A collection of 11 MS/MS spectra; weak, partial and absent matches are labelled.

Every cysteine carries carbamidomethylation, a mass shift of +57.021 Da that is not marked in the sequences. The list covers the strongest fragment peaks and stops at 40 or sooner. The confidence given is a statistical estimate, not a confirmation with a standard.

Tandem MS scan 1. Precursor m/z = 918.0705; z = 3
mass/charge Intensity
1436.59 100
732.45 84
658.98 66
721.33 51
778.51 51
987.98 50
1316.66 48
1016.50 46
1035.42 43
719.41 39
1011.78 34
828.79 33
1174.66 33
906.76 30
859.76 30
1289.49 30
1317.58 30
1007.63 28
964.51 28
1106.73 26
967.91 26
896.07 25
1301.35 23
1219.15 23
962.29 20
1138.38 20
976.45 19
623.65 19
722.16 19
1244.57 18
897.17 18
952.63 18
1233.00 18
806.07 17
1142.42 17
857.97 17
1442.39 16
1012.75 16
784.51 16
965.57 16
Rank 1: GSVGGAGASSSSGQQAM(ox)PLAADAGPS(ph)PAGGR
How sure: highly likely, 90%
Close rivals: none in contention
Monoisotopic mass: 2751.1920 Da
Labelled peaks:
658.98  y14++
721.33  y7
722.16  y7 isotope
732.45  y15++
778.51  y8
859.76  b20++
896.07  y18++
952.63  b22++
962.29  b13
964.51  y10
965.57  y10 isotope
967.91  y20++
987.98  b23++
1007.63  b24-H2O++
1011.78  y21++
1016.50  b24++
1035.42  y11
1233.00  b28++
1289.49  b16 or b30++
1316.66  y14
1317.58  y14 isotope
1436.59  b17

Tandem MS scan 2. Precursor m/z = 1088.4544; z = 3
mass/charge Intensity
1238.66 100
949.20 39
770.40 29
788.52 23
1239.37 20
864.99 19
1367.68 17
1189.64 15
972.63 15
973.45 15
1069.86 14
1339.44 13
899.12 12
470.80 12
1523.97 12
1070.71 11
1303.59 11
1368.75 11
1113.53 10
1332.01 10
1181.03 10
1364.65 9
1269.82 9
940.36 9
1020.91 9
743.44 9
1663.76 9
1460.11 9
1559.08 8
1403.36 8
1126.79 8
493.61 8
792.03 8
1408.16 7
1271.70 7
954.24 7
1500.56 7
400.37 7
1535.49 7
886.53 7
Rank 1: ETGGEGAGEPGS(ph)EEPAGADASEEEPQQQLQAK
How sure: highly likely, 85%
Close rivals: none of these [less likely, 15%]
Monoisotopic mass: 3262.3423 Da
Labelled peaks:
470.80  y8++
770.40  b9-H2O
788.52  b9
792.03  y14-H2O++
864.99  y16++
949.20  y18++
1069.86  y9
1070.71  y9 isotope
1113.53  b24-H3PO4++
1238.66  b13 or y23++
1269.82  b14-H3PO4
1332.01  y25++
1339.44  b27++
1367.68  b14
1368.75  b14 isotope
1403.36  b28++
1523.97  b30++
1535.49  b16
1559.08  y31-H2O++ or b31++
1663.76  b18

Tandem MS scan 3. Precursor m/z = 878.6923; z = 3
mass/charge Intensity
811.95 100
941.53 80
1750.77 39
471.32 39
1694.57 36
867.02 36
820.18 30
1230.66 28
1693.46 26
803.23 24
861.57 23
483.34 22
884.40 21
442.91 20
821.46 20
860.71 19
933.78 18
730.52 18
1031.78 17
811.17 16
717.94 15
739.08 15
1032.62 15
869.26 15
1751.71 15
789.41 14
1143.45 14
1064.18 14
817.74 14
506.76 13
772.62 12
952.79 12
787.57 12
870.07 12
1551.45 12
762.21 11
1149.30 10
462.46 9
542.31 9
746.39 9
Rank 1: FAIDS(ph)DFSDDDDGAAAGPGPSSAAAAR
How sure: less likely, 35%
Close rivals: FAIDSDFS(ph)DDDDGAAAGPGPSSAAAAR [less likely, 25%]; none of these [about even, 40%]
Too few site-determining ions to place the modification firmly.
Labelled peaks under the best match:
442.91  y10++
471.32  y11++
506.76  y12++
542.31  y13++
730.52  y8
787.57  y9
811.95  b15++
867.02  b17-H2O++
884.40  y10
941.53  y11
952.79  b19++ or b20-H3PO4++
1230.66  b26++
1551.45  b14
1693.46  b16
1750.77  b17
1751.71  b17 isotope

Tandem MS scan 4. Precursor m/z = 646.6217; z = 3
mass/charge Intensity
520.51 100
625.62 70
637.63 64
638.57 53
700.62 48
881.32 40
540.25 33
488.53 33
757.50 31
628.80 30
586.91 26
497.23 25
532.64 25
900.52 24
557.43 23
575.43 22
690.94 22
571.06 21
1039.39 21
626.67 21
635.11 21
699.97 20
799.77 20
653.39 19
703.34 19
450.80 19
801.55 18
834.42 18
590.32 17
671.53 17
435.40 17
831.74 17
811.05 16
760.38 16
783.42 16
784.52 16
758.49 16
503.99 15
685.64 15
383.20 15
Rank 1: TRS(ph)DGGSGTPLEQHLM(ox)R
How sure: about even, 40%
Close rivals: TRSDGGSGT(ph)PLEQHLM(ox)R [less likely, 25%]; T(ph)RSDGGSGTPLEQHLM(ox)R [less likely, 25%]; TRSDGGS(ph)GTPLEQHLM(ox)R [less likely, 5%]
Too few site-determining ions to place the modification firmly.
Labelled peaks under the best match:
435.40  y3
520.51  y8++
540.25  b4
571.06  y9++ or b12-H3PO4++
635.11  b13-H3PO4++
671.53  y12++
699.97  y13++
700.62  y5
703.34  b14-H3PO4++
757.50  y14++
1039.39  y8

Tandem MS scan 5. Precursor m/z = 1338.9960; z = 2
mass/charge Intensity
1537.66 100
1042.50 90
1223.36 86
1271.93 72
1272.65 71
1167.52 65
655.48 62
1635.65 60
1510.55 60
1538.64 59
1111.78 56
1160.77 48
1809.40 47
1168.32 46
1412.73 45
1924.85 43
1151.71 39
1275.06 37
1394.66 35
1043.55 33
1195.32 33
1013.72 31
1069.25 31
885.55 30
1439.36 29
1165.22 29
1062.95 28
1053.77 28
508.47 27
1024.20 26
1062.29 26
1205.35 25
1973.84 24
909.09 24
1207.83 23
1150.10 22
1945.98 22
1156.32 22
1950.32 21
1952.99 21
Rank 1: GLGEVGGGGGGEDGS(ph)EDS(ph)DDDFFTLK
How sure: about even, 55%
Close rivals: GLGEVGGGGGGEDGS(ph)EDSDDDFFT(ph)LK [less likely, 30%]
Too few site-determining ions to place the modification firmly.
Labelled peaks under the best match:
508.47  y4
655.48  y5
885.55  y7
1042.50  b13
1043.55  b13 isotope
1167.52  y9
1168.32  y9 isotope
1205.35  y24-H3PO4++
1412.73  b17-H3PO4
1510.55  b17
1537.66  y13-H3PO4
1538.64  y13-H3PO4 isotope
1635.65  y13
1924.85  b21-H3PO4

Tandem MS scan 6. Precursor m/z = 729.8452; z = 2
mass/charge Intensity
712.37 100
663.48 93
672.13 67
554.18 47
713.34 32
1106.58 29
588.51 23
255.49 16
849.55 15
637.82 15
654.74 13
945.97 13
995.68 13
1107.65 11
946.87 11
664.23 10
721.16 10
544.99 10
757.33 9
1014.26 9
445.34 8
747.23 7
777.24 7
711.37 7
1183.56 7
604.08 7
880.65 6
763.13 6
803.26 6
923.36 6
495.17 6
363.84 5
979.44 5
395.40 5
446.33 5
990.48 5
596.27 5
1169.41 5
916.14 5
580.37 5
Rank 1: GQS(ph)SGLHPAVQAAR
How sure: more likely than not, 75%
Close rivals: GQSS(ph)GLHPAVQAAR [less likely, 15%]
Too few site-determining ions to place the modification firmly.
Labelled peaks under the best match:
445.34  y4
544.99  y11-H2O++
554.18  y11++
588.51  y12-H3PO4++
712.37  y7
713.34  y7 isotope
721.16  parent-H2O++
747.23  b7
849.55  y8
1014.26  b10
1106.58  y11
1107.65  y11 isotope

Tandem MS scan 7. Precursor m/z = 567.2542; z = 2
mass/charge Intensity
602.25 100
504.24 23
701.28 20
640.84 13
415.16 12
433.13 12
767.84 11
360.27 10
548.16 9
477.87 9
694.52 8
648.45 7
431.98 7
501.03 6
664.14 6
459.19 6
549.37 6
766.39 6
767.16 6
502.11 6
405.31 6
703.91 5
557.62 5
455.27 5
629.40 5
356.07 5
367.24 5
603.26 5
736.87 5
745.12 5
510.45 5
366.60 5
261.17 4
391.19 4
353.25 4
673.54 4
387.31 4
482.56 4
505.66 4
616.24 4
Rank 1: GDFLVPS(ph)YR
How sure: almost certain, 98%
Close rivals: none in contention
Monoisotopic mass: 1132.4954 Da
Labelled peaks:
415.16  b4-H2O
433.13  b4
504.24  y4-H3PO4
602.25  y4
629.40  b6
701.28  y5

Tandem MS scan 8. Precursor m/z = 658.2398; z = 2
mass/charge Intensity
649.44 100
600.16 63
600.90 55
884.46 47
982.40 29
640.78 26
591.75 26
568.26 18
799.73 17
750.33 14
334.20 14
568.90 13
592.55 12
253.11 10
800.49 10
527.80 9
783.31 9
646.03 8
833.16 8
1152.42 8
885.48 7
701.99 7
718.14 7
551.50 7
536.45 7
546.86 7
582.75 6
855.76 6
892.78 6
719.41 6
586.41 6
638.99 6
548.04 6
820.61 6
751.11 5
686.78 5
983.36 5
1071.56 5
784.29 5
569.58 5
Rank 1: WM(ox)TYS(ph)M(ox)QEK
How sure: highly likely, 85%
Close rivals: WM(ox)T(ph)YSM(ox)QEK [less likely, 15%]
Too few site-determining ions to place the modification firmly.
Monoisotopic mass: 1314.4662 Da
Labelled peaks under the best match:
334.20  b2
649.44  parent-H2O++
718.14  y5
783.31  y6-H3PO4
784.29  y6-H3PO4 isotope
884.46  y7-H3PO4
885.48  y7-H3PO4 isotope
982.40  y7
983.36  y7 isotope
1071.56  b8-H3PO4
1152.42  b8-NH3

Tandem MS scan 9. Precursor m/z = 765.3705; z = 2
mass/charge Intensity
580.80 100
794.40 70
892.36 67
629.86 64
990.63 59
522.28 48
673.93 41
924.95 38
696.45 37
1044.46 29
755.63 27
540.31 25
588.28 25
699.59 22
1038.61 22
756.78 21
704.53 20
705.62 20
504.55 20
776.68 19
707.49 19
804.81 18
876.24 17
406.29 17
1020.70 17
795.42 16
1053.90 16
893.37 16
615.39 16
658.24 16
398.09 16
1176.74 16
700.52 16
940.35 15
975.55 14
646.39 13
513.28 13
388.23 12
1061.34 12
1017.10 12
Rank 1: SPGLGGAPVPAAS(ph)PGSK
How sure: more likely than not, 80%
Close rivals: SPGLGGAPVPAASPGS(ph)K [less likely, 20%]
Too few site-determining ions to place the modification firmly.
Labelled peaks under the best match:
388.23  y4
522.28  b7-H2O
540.31  b7
588.28  y13++
696.45  y8-H3PO4
794.40  y8
892.36  y10-H3PO4
975.55  b12
990.63  y10
1020.70  y12-H3PO4
1044.46  b13-H3PO4 or y11-NH3
1061.34  y11

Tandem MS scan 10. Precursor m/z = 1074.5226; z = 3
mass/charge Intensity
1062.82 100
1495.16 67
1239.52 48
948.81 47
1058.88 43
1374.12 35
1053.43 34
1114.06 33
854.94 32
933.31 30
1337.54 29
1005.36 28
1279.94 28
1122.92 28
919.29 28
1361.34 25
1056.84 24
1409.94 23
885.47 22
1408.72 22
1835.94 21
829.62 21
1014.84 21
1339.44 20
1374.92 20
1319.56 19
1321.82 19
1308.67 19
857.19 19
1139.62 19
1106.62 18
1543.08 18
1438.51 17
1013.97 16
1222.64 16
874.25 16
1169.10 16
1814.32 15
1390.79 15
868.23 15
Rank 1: GVGQTPAS(ph)PPPAVSPYAGVASGSQPAYTAAGLSK
How sure: less likely, 30%
Close rivals: GVGQT(ph)PASPPPAVSPYAGVASGSQPAYTAAGLSK [less likely, 25%]; none of these [about even, 45%]
Too few site-determining ions to place the modification firmly.
Labelled peaks under the best match:
829.62  b17++
948.81  y20++
1014.84  b22++
1058.88  b23++
1106.62  y11
1122.92  b24++
1222.64  y26++
1239.52  b13
1308.67  b14-H2O
1319.56  y14-H2O
1337.54  y14
1374.12  b29++
1408.72  y15
1409.94  b30++
1438.51  b31++
1495.16  b32++

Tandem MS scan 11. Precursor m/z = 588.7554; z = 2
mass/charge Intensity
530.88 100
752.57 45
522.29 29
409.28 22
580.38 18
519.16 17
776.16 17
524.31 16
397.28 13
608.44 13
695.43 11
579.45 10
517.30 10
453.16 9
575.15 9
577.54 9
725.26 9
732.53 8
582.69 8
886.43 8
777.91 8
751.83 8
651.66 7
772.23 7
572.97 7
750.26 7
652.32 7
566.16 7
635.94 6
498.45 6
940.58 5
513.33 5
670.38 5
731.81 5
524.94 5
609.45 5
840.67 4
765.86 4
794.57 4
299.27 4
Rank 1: S(ph)SGLGSAQSFR
How sure: about even, 50%
Close rivals: SS(ph)GLGSAQSFR [about even, 40%]
Too few site-determining ions to place the modification firmly.
Labelled peaks under the best match:
397.28  a4
409.28  y3
608.44  y5
609.45  y5 isotope
670.38  b8-H3PO4
695.43  y6
750.26  b8-H2O
752.57  y7

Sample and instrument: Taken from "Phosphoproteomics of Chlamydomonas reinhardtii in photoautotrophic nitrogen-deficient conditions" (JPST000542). Proteins were digested with trypsin. The peptides were measured on LTQ Orbitrap. Fragment tolerance: 0.5 m/z.